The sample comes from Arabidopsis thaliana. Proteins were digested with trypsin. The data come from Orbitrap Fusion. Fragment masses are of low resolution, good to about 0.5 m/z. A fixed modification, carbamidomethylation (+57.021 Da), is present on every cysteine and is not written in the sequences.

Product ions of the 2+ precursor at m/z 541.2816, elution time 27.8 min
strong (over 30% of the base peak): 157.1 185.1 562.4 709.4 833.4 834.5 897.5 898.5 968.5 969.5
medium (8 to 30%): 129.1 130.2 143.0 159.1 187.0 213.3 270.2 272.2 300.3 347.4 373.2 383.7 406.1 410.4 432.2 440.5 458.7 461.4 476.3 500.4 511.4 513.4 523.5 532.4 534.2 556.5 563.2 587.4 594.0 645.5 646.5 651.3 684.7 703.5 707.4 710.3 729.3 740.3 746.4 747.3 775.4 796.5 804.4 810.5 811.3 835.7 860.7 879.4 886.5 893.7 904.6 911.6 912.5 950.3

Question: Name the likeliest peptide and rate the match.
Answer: LASTM(ox)TNSLK
Estimated probability: 99%

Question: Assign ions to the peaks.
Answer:
347.4,y3
461.4,y4
562.4,y5
709.4,y6
810.5,y7
897.5,y8
968.5,y9
185.1,b2
272.2,b3
373.2,b4
129.1,y1-H2O
130.2,y1-NH3
804.4,b8-H2O
157.1,a2
707.4,a7
532.4,prec-H2O²⁺
710.3,y6 M+1
811.3,y7 M+1
898.5,y8 M+1

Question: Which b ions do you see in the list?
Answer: b2, b3 and b4.

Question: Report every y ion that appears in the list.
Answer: y3, y4, y5, y6, y7, y8 and y9.

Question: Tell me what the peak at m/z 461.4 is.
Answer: m/z 461.4: y4, the last 4 residues (NSLK), charge 1+.

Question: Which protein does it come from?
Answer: Villin-3 (VLN3, O81645), residues 457 to 466; number of other genes with the same peptide: 5.